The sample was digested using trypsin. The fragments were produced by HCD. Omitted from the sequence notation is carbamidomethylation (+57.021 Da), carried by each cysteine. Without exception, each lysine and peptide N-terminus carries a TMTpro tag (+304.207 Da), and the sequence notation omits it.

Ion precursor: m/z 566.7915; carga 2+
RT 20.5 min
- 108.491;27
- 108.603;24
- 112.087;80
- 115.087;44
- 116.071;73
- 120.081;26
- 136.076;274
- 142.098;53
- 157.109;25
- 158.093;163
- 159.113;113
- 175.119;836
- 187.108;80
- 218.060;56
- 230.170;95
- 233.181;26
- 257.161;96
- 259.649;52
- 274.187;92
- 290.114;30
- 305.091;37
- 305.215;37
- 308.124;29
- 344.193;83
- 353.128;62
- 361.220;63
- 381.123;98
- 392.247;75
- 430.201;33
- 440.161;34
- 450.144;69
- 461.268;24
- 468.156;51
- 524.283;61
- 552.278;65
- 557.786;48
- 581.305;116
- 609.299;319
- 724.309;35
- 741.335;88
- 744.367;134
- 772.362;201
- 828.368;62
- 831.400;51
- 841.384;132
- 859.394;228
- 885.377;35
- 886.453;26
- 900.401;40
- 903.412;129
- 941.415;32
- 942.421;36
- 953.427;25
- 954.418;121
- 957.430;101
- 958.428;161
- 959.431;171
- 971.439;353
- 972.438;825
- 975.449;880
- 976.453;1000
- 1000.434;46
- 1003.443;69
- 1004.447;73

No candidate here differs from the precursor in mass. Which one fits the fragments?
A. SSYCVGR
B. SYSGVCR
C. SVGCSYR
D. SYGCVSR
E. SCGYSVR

Final answer: E, SCGYSVR.

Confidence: 99%
Fragment annotation: 175.119 (y1) | 274.187 (y2) | 361.220 (y3) | 524.283 (y4) | 581.305 (y5) | 741.335 (y6) | 392.247 (b1) | 552.278 (b2) | 609.299 (b3) | 772.362 (b4) | 859.394 (b5) | 157.109 (y1-H2O) | 158.093 (y1-NH3) | 257.161 (y2-NH3) | 344.193 (y3-NH3) | 724.309 (y6-NH3) | 841.384 (b5-H2O) | 744.367 (a4) | 831.400 (a5) | 557.786 (parent-H2O^2+) | 290.114 (internal GYS-H2O) | 308.124 (internal GYS) | 381.123 (internal CGY) | 468.156 (internal CGYS) | 112.087 (imm R-NH3) | 136.076 (imm Y) | 305.215 (cleaved tag)